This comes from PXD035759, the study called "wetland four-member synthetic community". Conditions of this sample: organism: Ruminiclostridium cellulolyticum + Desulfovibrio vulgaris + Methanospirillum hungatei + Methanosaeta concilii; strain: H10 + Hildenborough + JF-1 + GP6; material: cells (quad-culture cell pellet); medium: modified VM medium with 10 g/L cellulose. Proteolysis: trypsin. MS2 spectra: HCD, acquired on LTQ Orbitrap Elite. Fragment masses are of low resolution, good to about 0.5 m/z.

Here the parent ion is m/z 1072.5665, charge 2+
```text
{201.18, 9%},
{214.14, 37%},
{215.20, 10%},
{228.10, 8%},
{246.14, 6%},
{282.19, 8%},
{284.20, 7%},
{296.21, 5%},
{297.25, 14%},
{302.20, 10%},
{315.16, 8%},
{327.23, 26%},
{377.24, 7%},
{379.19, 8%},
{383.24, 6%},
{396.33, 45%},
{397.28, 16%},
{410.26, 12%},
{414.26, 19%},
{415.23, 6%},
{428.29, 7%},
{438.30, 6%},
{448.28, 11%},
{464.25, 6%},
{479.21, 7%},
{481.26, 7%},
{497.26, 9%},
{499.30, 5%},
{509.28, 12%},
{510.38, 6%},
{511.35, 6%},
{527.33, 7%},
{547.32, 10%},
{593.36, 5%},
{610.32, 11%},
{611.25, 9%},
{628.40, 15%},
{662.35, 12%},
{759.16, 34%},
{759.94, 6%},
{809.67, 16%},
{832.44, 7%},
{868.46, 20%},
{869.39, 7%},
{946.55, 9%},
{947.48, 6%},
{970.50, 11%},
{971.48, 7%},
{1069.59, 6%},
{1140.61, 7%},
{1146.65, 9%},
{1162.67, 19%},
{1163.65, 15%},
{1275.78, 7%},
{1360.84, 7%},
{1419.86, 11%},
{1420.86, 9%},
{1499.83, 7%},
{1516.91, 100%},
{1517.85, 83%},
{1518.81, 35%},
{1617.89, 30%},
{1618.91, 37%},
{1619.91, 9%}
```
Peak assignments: {"y(2) +VK": 246.14, "y(3) +M": 377.24, "y(4) +A": 448.28, "y(5) +V": 547.32, "y(6) +D": 662.35, "y(8) +GI": 832.44, "y(9) +N": 946.55, "y(11) +SE": 1162.67, "y(12) +I": 1275.78, "y(14) +GS": 1419.86, "y(15) +P": 1516.91, "y(15)^2": 759.16, "y(16) +T": 1617.89, "y(16)^2": 809.67, "b(2) +VN": 214.14, "b(3) +L": 327.23, "b(4) +S": 414.26, "b(5) +I": 527.33, "b(6) +T": 628.40, "b(11)": 1069.59, "y(2)-H2O": 228.10, "y(15)-NH3": 1499.83, "b(4)-H2O": 396.33, "b(5)-H2O": 509.28, "b(6)-H2O": 610.32, "a(5)": 499.30, "b(4) M+1": 415.23, "y(9) M+1": 947.48, "y(11) M+1": 1163.65, "y(14) M+1": 1420.86, "y(15) M+1": 1517.85, "y(16) M+1": 1618.91}
Sequence: VNLSITPGSISENGIDVAMVK [confident]
PTMs: none
Monoisotopic mass: 2143.1195 Da
Bond coverage: 16 of 20
Order not fixed by the main ion series: V1-N2, G8-S9, G14-I15, V20-K21